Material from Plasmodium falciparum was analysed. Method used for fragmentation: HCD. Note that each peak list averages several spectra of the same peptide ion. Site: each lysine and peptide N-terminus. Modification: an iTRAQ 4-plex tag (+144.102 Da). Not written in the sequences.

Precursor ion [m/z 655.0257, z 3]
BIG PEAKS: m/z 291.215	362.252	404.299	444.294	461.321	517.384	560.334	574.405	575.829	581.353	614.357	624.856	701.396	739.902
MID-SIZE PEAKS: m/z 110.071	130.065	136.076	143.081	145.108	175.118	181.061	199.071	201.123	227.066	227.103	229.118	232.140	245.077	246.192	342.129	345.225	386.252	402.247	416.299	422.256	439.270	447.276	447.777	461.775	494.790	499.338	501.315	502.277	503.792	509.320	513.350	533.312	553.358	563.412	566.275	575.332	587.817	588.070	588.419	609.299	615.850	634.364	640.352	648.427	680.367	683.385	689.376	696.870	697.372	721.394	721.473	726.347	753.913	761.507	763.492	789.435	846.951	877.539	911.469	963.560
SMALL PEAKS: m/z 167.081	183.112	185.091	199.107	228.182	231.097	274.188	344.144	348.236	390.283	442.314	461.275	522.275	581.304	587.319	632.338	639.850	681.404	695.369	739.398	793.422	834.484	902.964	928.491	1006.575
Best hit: LQLDSPEDAEFIVAK, probability 0.99
Chemical formula: C83[13C]6H143N19[15N]2O28
Monoisotopic mass: 1962.0553 Da
Share of listed intensity explained: 34%
Bond coverage: 10 of 14
Matched peaks: tag ion (145.108); y(1)-NH3 (274.188); y(1) (291.215); internal PED (342.129); y(2)-NH3 (345.225); y(2) (362.252); b(2) (386.252); y(3)-NH3 (444.294); y(7)^2+ (461.275); y(3) (461.321); b(3) (499.338); y(4) (574.405); b(4) (614.357); b(5)-H2O (683.385); b(5) (701.396); y(5) (721.473)